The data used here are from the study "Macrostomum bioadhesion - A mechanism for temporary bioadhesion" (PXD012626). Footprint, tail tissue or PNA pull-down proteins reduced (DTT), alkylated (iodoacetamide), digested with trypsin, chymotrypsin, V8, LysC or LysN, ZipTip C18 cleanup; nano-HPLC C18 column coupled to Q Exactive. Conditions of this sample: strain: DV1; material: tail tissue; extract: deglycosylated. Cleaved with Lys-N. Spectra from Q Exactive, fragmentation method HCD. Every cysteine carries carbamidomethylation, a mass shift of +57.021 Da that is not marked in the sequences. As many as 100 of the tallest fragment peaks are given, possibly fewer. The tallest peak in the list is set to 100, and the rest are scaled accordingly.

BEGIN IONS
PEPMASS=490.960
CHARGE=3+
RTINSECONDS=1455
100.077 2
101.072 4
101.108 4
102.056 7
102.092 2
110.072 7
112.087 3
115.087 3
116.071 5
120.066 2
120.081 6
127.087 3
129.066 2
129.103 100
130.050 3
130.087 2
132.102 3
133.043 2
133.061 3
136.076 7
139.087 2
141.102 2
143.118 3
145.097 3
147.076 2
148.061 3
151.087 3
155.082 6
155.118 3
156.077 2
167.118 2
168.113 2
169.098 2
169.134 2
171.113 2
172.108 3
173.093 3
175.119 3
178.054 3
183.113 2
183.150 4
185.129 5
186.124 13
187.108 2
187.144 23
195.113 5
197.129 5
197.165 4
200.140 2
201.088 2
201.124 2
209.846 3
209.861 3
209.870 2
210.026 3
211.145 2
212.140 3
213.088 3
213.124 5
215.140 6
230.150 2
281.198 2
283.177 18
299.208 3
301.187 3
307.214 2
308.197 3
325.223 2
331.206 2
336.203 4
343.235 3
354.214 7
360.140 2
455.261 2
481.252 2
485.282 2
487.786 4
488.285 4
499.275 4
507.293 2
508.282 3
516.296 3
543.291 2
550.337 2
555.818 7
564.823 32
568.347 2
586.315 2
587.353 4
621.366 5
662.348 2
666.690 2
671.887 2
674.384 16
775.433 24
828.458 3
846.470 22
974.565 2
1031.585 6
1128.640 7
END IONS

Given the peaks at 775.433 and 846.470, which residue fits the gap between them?
Difference 71.037, in line with alanine (A) (residue mass 71.037).

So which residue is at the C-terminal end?
The residue is leucine or isoleucine (L/I).

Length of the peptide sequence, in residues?
It contains 14 residues.

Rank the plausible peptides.
KTLPGKATSVRAEL
Match confidence: high
Also possible: none in contention

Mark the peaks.
ion	m/z
a1	101.108
E immonium	102.056
R-NH3 immonium	112.087
y1	132.102
b2-H2O	212.140
b2-NH3	213.124
b2	230.150
int. PGK	283.177
int. KAT	301.187
b3-H2O	325.223
b3	343.235
int. PGKA	354.214
int. PGKAT	455.261
p-NH3+++	485.282
y9++	487.786
y4	488.285
y10-H2O++	507.293
y10++	516.296
y11-H2O++	555.818
y11++	564.823
y5	587.353
y12++	621.366
y13++	671.887
y6	674.384
y7	775.433
y8-H2O	828.458
y8	846.470
y9	974.565
y10	1031.585
y11	1128.640

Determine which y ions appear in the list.
y1, y4, y5, y6, y7, y8, y9, y10, y11, y12 and y13.

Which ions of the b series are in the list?
b2 and b3.